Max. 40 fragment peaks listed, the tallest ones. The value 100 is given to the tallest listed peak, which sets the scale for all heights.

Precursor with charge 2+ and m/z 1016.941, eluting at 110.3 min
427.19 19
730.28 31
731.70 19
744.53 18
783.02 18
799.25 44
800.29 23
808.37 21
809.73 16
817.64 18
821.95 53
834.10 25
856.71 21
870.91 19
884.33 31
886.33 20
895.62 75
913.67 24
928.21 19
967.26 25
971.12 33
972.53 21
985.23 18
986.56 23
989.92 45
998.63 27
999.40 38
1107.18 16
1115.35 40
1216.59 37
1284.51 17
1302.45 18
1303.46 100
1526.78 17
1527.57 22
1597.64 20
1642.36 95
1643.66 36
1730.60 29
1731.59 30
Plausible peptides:
- NEFPEISTTSKYEANMGD (99%)
Modified residues: none | Formula: C86H129N21O34S | Monoisotopic mass: 2031.8732 Da | Explained intensity: 38% | Peptide ends: one end was not made by the enzyme
Labelled peaks: b6 = 730.28 | y7 = 799.25 | y15 2+ = 821.95 | y16-H2O 2+ = 886.33 | y16 2+ = 895.62 | y10 = 1115.35 | y11 = 1216.59 | y12 = 1303.46 | b13 = 1526.78 | y14-H2O = 1527.57 | b14 = 1597.64

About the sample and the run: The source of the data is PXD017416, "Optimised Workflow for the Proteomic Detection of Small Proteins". Peptides were produced with trypsin as the protease. Fragmentation: CID. Fragment m/z values are accurate only to about 0.5.